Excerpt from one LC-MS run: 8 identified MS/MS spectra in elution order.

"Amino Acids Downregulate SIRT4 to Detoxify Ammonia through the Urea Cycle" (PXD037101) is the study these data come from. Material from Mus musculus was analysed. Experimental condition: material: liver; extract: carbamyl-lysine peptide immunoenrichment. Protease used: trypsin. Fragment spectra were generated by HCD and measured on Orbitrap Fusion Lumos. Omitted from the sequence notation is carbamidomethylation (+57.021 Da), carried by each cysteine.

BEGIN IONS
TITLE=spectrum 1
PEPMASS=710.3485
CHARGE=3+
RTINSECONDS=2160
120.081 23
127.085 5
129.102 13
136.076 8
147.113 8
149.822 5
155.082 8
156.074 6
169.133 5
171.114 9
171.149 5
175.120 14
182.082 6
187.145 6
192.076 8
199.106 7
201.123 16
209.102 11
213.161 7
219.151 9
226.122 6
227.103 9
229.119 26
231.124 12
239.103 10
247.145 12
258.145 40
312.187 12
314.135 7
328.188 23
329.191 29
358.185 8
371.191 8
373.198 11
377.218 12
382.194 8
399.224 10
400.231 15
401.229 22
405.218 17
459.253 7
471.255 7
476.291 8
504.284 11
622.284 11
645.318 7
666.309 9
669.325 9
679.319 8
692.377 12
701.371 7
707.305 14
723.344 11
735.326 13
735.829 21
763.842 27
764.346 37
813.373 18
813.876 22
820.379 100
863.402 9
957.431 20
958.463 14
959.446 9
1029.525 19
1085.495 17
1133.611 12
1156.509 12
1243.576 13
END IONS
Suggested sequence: SGLFVVGPESAGAHPGPACYR
Probability: 0.99
Competing matches: none
Theoretical neutral mass: 2128.0160 Da
Precursor mass error: +3.6 ppm
Source protein: 5-oxoprolinase (Oplah, Q8K010)
Assignments:
m/z 820.379: y7
m/z 258.145: b3
m/z 764.346: y15^2 M+1
m/z 763.842: y15^2
m/z 120.081: imm. F
m/z 813.876: y16^2 M+1
m/z 735.829: y14^2 M+1
m/z 957.431: y8
m/z 813.373: y16^2
m/z 405.218: b4
m/z 1085.495: y10
m/z 175.120: y1
m/z 735.326: y14^2
m/z 1243.576: y12
m/z 377.218: a4
m/z 1156.509: y11
m/z 622.284: y12^2
m/z 504.284: b5
m/z 666.309: y5
m/z 476.291: a5
m/z 136.076: imm. Y
m/z 314.135: PES internal

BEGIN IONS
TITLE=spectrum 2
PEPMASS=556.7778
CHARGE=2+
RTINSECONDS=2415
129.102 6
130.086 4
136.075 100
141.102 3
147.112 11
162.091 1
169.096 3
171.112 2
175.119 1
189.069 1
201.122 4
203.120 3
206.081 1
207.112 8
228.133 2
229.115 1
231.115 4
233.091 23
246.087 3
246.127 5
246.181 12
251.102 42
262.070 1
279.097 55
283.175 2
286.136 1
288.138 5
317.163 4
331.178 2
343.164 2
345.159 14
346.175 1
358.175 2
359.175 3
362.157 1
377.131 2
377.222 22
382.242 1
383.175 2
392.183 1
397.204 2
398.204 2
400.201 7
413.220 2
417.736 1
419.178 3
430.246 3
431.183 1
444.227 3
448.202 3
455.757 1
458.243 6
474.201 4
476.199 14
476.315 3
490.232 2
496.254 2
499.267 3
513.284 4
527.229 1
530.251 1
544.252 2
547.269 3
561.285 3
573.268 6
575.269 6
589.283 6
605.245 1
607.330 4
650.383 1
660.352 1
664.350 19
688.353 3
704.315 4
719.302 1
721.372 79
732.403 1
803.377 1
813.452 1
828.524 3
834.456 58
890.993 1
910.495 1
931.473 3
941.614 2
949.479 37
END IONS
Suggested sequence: YDLGGMVMVK
Probability: 0.99
Competing matches: none
Theoretical neutral mass: 1111.5406 Da
Precursor mass error: +0.4 ppm
Source protein: Nicotinate-nucleotide pyrophosphorylase [carboxylating] (Qprt, Q91X91)
Assignments:
m/z 136.075: imm. Y
m/z 721.372: y7
m/z 834.456: y8
m/z 279.097: b2
m/z 251.102: a2
m/z 949.479: y9
m/z 377.222: y3
m/z 664.350: y6
m/z 345.159: GGMV internal
m/z 246.181: y2
m/z 147.112: y1
m/z 129.102: y1-H2O
m/z 288.138: GMV internal
m/z 130.086: y1-NH3
m/z 231.115: MV internal
m/z 607.330: y5
m/z 359.175: LGGM internal
m/z 931.473: y9-H2O
m/z 419.178: GMVM internal
m/z 203.120: MV-CO internal
m/z 171.112: LG internal
m/z 228.133: LGG internal
m/z 392.183: b3
m/z 362.157: MVM internal
m/z 417.736: y8^2
m/z 189.069: GM internal

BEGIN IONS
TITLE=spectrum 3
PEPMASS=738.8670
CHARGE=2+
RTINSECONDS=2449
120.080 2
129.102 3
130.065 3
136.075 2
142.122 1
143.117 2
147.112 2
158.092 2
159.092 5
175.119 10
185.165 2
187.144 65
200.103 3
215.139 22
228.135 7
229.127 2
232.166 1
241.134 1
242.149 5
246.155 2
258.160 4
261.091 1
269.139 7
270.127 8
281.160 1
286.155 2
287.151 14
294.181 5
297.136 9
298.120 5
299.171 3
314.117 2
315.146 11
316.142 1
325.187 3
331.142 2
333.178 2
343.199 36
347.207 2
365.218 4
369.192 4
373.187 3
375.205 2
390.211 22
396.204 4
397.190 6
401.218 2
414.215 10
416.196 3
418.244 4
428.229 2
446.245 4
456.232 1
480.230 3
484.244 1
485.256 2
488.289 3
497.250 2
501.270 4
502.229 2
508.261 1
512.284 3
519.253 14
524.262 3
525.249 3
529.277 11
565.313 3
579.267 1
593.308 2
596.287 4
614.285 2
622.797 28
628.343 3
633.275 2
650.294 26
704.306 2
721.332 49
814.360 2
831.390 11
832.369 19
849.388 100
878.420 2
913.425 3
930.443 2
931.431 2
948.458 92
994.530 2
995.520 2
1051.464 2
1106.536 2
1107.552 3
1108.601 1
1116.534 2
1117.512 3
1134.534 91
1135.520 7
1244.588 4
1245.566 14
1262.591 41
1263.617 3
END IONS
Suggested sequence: TIQWVQAMEGSAR
Probability: 0.99
Competing matches: none
Theoretical neutral mass: 1475.7191 Da
Precursor mass error: +0.2 ppm
Source protein: 3 beta-hydroxysteroid dehydrogenase type 7 (Hsd3b7, Q9EQC1)
Assignments:
m/z 849.388: y8
m/z 948.458: y9
m/z 1134.534: y10
m/z 187.144: a2
m/z 721.332: y7
m/z 1262.591: y11
m/z 343.199: b3
m/z 622.797: y11-H2O^2
m/z 650.294: y6
m/z 390.211: y4
m/z 215.139: b2
m/z 832.369: y8-NH3
m/z 1245.566: y11-NH3
m/z 287.151: QW-CO internal
m/z 519.253: y5
m/z 315.146: QW internal
m/z 831.390: y8-H2O
m/z 529.277: b4
m/z 175.119: y1
m/z 414.215: QWV internal
m/z 228.135: VQ internal
m/z 242.149: IQ internal
m/z 159.092: imm. W
m/z 258.160: WV-CO internal
m/z 1244.588: y11-H2O
m/z 416.196: y8-H2O^2
m/z 1117.512: y10-NH3
m/z 299.171: VQA internal
m/z 200.103: QA internal
m/z 325.187: b3-H2O
m/z 373.187: y4-NH3
m/z 628.343: b5
m/z 286.155: WV internal
m/z 1116.534: y10-H2O
m/z 633.275: y6-NH3
m/z 246.155: y2
m/z 930.443: y9-H2O
m/z 502.229: y5-NH3
m/z 704.306: y7-NH3
m/z 158.092: y1-NH3
m/z 931.431: y9-NH3
m/z 428.229: IQW internal
m/z 229.127: y2-NH3
m/z 331.142: QAM internal
m/z 261.091: ME internal

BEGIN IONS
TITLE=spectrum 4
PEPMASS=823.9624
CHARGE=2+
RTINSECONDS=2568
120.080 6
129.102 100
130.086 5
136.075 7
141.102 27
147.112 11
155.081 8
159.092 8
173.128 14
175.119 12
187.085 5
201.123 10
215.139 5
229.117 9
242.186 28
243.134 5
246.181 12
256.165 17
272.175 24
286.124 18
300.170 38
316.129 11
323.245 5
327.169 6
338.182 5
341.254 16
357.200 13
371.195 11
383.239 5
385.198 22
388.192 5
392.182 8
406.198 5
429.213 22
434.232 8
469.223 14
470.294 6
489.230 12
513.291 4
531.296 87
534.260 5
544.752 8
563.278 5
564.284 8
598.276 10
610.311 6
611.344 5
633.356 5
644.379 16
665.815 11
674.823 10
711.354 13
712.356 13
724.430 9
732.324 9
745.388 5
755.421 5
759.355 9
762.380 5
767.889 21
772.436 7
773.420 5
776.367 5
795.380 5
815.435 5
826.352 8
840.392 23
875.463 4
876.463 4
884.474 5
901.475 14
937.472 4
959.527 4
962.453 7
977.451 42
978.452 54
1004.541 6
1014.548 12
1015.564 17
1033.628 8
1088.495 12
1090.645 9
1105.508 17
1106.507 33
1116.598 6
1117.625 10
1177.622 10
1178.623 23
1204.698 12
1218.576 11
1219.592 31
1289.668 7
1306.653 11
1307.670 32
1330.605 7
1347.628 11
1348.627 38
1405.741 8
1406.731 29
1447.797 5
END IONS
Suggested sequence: LKVEYLEQLPGMVK
Probability: 0.99
Competing matches: none
Theoretical neutral mass: 1645.9113 Da
Precursor mass error: -0.6 ppm
Source protein: Glutathione S-transferase Mu 4 (Gstm4, Q8R5I6)
Assignments:
m/z 129.102: y1-H2O
m/z 531.296: y5
m/z 242.186: b2
m/z 341.254: b3
m/z 644.379: y6
m/z 901.475: y8
m/z 246.181: y2
m/z 1014.548: y9
m/z 147.112: y1
m/z 1306.653: y11
m/z 1177.622: y10
m/z 392.182: VEY internal
m/z 1405.741: y12
m/z 136.075: imm. Y
m/z 772.436: y7
m/z 470.294: b4
m/z 406.198: EYL internal
m/z 755.421: y7-NH3
m/z 815.435: prec-NH3^2
m/z 130.086: y1-NH3
m/z 633.356: b5
m/z 323.245: b3-H2O

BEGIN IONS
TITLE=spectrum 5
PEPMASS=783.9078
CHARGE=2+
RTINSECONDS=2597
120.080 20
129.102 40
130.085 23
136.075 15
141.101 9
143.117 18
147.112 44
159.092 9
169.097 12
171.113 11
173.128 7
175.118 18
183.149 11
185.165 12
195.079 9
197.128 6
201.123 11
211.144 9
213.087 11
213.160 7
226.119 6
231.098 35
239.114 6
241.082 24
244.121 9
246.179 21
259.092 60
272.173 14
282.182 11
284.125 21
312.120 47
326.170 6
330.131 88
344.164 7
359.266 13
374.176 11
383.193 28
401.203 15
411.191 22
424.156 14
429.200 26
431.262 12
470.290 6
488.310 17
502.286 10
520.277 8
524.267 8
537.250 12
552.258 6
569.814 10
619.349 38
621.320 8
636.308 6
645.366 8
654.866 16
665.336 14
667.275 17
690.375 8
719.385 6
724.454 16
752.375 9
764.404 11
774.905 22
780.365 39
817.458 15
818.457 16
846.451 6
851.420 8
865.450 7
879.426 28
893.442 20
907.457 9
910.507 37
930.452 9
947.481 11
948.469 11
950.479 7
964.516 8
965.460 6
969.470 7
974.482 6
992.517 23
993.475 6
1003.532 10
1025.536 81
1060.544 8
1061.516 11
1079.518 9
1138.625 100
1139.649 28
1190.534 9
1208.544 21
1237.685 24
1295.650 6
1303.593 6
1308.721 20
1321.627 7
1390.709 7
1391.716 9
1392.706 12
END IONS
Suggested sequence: EEAVIDKYMELVK
Probability: 0.99
Competing matches: none
Theoretical neutral mass: 1565.8011 Da
Precursor mass error: -0.0 ppm
Source protein: All-trans-retinol 13,14-reductase (Retsat, Q64FW2)
Assignments:
m/z 1138.625: y9
m/z 330.131: b3
m/z 1025.536: y8
m/z 259.092: b2
m/z 312.120: b3-H2O
m/z 147.112: y1
m/z 129.102: y1-H2O
m/z 619.349: y5
m/z 910.507: y7
m/z 231.098: a2
m/z 383.193: y6-NH3^2
m/z 429.200: b4
m/z 1237.685: y10
m/z 241.082: b2-H2O
m/z 130.085: y1-NH3
m/z 411.191: b4-H2O
m/z 774.905: prec-H2O^2
m/z 246.179: y2
m/z 1208.544: b10
m/z 1308.721: y11
m/z 143.117: AV-CO internal
m/z 488.310: y4
m/z 654.866: y11^2
m/z 136.075: imm. Y
m/z 401.203: a4
m/z 424.156: YME internal
m/z 359.266: y3
m/z 185.165: VI-CO internal
m/z 764.404: y6-H2O
m/z 948.469: b8
m/z 171.113: AV internal
m/z 374.176: MEL internal
m/z 1061.516: b9-H2O
m/z 569.814: y9^2
m/z 1190.534: b10-H2O
m/z 930.452: b8-H2O
m/z 1079.518: b9
m/z 520.277: IDKY internal
m/z 524.267: b5-H2O
m/z 1321.627: b11
m/z 213.160: VI internal
m/z 470.290: y4-H2O
m/z 719.385: y12^2

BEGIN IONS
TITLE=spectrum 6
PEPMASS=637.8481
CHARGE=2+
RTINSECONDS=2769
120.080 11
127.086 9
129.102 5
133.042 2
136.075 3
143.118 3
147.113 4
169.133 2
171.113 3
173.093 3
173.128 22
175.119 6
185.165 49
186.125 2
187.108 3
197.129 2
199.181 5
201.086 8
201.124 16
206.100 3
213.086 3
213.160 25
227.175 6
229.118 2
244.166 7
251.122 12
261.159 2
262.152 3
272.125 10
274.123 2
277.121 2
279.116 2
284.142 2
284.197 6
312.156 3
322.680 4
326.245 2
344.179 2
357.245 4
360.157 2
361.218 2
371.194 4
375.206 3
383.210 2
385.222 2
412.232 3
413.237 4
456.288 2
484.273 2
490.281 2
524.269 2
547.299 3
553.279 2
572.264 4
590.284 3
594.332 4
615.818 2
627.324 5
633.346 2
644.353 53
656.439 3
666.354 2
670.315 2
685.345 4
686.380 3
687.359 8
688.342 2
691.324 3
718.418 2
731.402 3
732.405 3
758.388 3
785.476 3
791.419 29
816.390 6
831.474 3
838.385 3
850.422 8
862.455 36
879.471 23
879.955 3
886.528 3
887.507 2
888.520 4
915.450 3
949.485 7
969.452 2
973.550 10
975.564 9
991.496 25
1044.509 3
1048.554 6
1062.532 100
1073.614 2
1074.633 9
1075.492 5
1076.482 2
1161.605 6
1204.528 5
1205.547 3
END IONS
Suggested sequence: LVAEAFPWVSR
Probability: 0.99
Competing matches: none
Theoretical neutral mass: 1273.6819 Da
Precursor mass error: -0.2 ppm
Source protein: Molybdenum cofactor sulfurase (Mocos, Q14CH1)
Assignments:
m/z 1062.532: y9
m/z 644.353: y5
m/z 185.165: a2
m/z 862.455: y7
m/z 791.419: y6
m/z 991.496: y8
m/z 213.160: b2
m/z 120.080: imm. F
m/z 272.125: AEA internal
m/z 201.086: AE internal
m/z 175.119: y1
m/z 284.197: b3
m/z 1161.605: y10
m/z 627.324: y5-NH3
m/z 322.680: y5^2
m/z 371.194: VAEA internal
m/z 413.237: b4
m/z 171.113: VA internal
m/z 262.152: y2
m/z 173.093: AE-CO internal
m/z 547.299: y4
m/z 143.118: VA-CO internal
m/z 187.108: VS internal
m/z 284.142: PW internal
m/z 383.210: PWV internal
m/z 484.273: b5
m/z 361.218: y3

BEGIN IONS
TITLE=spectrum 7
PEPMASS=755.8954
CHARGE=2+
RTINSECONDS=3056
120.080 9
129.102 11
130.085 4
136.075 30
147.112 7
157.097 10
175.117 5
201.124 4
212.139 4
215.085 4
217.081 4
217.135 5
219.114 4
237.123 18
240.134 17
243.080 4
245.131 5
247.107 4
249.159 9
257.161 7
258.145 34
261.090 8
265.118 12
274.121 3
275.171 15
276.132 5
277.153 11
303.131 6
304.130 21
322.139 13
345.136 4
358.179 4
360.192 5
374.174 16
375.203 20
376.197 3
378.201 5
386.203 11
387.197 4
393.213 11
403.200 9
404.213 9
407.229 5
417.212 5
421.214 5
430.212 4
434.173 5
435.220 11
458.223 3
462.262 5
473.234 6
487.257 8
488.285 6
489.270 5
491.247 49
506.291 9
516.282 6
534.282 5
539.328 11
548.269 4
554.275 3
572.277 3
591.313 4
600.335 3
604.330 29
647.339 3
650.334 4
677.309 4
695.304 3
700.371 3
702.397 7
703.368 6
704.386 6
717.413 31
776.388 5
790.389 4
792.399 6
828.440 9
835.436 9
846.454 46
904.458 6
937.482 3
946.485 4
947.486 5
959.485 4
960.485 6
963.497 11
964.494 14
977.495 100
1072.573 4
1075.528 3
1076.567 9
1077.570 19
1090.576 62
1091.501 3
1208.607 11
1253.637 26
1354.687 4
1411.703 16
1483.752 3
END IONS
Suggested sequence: VGTYLMELLSEQK
Probability: 0.99
Competing matches: none
Theoretical neutral mass: 1509.7749 Da
Precursor mass error: +0.9 ppm
Source protein: Ethanolamine-phosphate phospho-lyase (Etnppl, Q8BWU8)
Assignments:
m/z 977.495: y8
m/z 1090.576: y9
m/z 491.247: y4
m/z 846.454: y7
m/z 258.145: b3
m/z 717.413: y6
m/z 136.075: imm. Y
m/z 604.330: y5
m/z 1253.637: y10
m/z 304.130: GTY-H2O internal
m/z 237.123: TY-CO internal
m/z 240.134: b3-H2O
m/z 1411.703: y12
m/z 374.174: LME internal
m/z 275.171: y2
m/z 322.139: GTY internal
m/z 265.118: TY internal
m/z 129.102: a2
m/z 435.220: GTYL internal
m/z 386.203: y3-H2O
m/z 277.153: YL internal
m/z 157.097: b2
m/z 403.200: b4-H2O
m/z 828.440: y7-H2O
m/z 404.213: y3
m/z 249.159: YL-CO internal
m/z 487.257: LMEL internal
m/z 261.090: ME internal
m/z 147.112: y1
m/z 257.161: y2-H2O
m/z 516.282: b5-H2O
m/z 473.234: y4-H2O
m/z 360.192: TYL-H2O internal
m/z 217.135: LM-CO internal
m/z 245.131: LM internal
m/z 378.201: TYL internal
m/z 217.081: SE internal
m/z 1354.687: y11
m/z 130.085: y1-NH3
m/z 959.485: y8-H2O
m/z 243.080: ME-H2O internal
m/z 1072.573: y9-H2O
m/z 247.107: TY-H2O internal
m/z 201.124: LS internal
m/z 458.223: LSEQ internal

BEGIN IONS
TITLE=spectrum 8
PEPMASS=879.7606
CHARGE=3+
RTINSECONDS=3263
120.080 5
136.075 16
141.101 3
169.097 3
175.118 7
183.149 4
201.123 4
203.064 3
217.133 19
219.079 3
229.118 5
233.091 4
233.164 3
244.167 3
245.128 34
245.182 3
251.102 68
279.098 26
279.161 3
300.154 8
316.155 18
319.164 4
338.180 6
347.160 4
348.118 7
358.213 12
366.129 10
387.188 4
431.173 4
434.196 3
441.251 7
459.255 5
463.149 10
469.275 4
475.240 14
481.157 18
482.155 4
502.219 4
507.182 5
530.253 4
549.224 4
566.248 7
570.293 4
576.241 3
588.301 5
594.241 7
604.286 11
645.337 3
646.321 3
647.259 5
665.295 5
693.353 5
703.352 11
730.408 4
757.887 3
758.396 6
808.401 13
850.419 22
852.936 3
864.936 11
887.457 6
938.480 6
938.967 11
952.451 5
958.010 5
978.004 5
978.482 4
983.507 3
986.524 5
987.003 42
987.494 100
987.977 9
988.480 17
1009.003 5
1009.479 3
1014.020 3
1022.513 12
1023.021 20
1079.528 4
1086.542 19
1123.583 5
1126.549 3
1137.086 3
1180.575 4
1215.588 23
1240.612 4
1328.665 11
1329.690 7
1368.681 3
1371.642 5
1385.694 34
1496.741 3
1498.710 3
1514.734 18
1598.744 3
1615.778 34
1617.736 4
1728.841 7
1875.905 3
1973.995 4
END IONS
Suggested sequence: DYSDLAPFITEGLEVHFVEHYR
Probability: 0.99
Competing matches: none
Theoretical neutral mass: 2636.2547 Da
Precursor mass error: +2.0 ppm
Source protein: Lon protease homolog, mitochondrial (Lonp1, Q8CGK3)
Assignments:
m/z 987.494: y7
m/z 251.102: a2
m/z 987.003: y16^2
m/z 1385.694: y11
m/z 1615.778: y13
m/z 245.128: PF internal
m/z 279.098: b2
m/z 1215.588: y9
m/z 850.419: y6
m/z 1023.021: y17^2 M+1
m/z 217.133: PF-CO internal
m/z 1086.542: y8
m/z 1514.734: y12
m/z 481.157: b4
m/z 136.075: imm. Y
m/z 475.240: y3
m/z 808.401: y13^2
m/z 1022.513: y17^2
m/z 358.213: PFI internal
m/z 703.352: y5
m/z 604.286: y4
m/z 864.936: y14^2
m/z 1328.665: y10
m/z 366.129: b3
m/z 463.149: b4-H2O
m/z 300.154: DLA internal
m/z 1728.841: y14
m/z 348.118: b3-H2O
m/z 566.248: a5
m/z 594.241: b5
m/z 175.118: y1
m/z 938.480: y15^2
m/z 338.180: y2
m/z 120.080: imm. F
m/z 978.004: y16-H2O^2
m/z 229.118: DL internal
m/z 693.353: y11^2
m/z 588.301: PFITE internal
m/z 647.259: b6-H2O
m/z 978.482: y16-NH3^2
m/z 387.188: SDLA internal
m/z 201.123: DL-CO internal
m/z 1875.905: y15
m/z 1496.741: y12-H2O
m/z 203.064: SD internal
m/z 1598.744: y13-NH3
m/z 141.101: AP-CO internal
m/z 169.097: AP internal
m/z 576.241: b5-H2O
m/z 757.887: y12^2
m/z 1368.681: y11-NH3
m/z 1014.020: y17-NH3^2